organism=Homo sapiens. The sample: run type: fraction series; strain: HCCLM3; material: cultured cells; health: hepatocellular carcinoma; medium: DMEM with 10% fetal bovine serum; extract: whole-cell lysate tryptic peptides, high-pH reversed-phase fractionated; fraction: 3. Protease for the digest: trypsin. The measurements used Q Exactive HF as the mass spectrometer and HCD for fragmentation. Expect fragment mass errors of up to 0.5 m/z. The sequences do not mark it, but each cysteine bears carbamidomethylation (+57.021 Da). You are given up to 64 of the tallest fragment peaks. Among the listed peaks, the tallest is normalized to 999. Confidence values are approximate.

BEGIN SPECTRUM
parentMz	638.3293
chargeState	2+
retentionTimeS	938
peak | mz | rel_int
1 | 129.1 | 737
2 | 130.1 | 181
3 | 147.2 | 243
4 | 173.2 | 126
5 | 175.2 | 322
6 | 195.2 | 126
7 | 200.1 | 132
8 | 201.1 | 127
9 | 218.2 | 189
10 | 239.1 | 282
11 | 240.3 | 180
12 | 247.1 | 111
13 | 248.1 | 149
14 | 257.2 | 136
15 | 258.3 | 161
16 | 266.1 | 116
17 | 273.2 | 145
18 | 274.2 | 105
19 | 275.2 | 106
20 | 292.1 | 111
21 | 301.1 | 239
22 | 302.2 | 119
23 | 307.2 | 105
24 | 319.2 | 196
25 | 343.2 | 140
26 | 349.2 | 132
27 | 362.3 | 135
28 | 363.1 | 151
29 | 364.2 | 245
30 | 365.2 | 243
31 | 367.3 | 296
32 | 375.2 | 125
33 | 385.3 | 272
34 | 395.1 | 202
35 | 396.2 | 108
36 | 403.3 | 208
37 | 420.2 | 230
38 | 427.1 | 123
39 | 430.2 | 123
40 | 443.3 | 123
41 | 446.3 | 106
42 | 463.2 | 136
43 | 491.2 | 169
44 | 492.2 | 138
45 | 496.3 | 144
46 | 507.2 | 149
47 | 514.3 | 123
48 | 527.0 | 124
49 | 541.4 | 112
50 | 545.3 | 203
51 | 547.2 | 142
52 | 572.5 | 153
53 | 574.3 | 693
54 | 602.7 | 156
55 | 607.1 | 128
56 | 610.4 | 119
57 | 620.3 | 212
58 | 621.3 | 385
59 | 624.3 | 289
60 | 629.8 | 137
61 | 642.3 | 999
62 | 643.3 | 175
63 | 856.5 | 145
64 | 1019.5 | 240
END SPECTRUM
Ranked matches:
* KQYTIPCHTK (confidence 99%)
Share of listed intensity explained: 42% | Bond coverage: 8 of 9 | From protein: Chromodomain-helicase-DNA-binding protein 1 (CHD1, O14646) | Location: 1236-1245 | Taxon: Homo sapiens | Measured neutral mass: 1274.644 Da
Explained peaks: 147.2 (y_1), 248.1 (y_2), 385.3 (y_3), 545.3 (y_4), 642.3 (y_5), 856.5 (y_7), 1019.5 (y_8), 574.3 (y_9++), 257.2 (b_2), 420.2 (b_3), 129.1 (y_1-H2O), 367.3 (y_3-H2O), 624.3 (y_5-H2O), 239.1 (b_2-H2O), 403.3 (b_3-NH3), 643.3 (y_5 isotope)